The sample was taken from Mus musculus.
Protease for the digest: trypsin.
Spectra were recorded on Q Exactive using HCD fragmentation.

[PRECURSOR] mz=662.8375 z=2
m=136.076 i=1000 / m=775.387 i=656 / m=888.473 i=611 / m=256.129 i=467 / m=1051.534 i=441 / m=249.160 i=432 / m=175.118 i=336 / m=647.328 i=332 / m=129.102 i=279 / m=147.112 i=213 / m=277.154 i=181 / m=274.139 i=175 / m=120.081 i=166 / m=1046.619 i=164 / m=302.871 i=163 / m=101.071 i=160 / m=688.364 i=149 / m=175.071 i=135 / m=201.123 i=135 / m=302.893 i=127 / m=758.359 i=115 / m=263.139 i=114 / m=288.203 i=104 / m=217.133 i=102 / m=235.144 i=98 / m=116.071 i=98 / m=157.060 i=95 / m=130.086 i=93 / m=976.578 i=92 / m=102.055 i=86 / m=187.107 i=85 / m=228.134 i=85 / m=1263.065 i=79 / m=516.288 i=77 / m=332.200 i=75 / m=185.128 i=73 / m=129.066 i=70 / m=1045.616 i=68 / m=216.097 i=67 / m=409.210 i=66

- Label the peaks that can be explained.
  y_1+ = 175.118; y_2+ = 288.203; y_4+ = 516.288; y_5+ = 647.328; y_6+ = 775.387; y_7+ = 888.473; y_8+ = 1051.534; b_2+ = 175.071; b_3+ = 274.139; y_6-NH3+ = 758.359; b_2-H2O+ = 157.060; b_3-H2O+ = 256.129; internal SV = 187.107; internal NL = 228.134; internal VY-CO = 235.144; internal YL-CO = 249.160; internal VY = 263.139; internal YL = 277.154; Q immonium = 101.071; Y immonium = 136.076

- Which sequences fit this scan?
  SSVYLQMNNLR (firm)

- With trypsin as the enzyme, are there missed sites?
  No site was missed.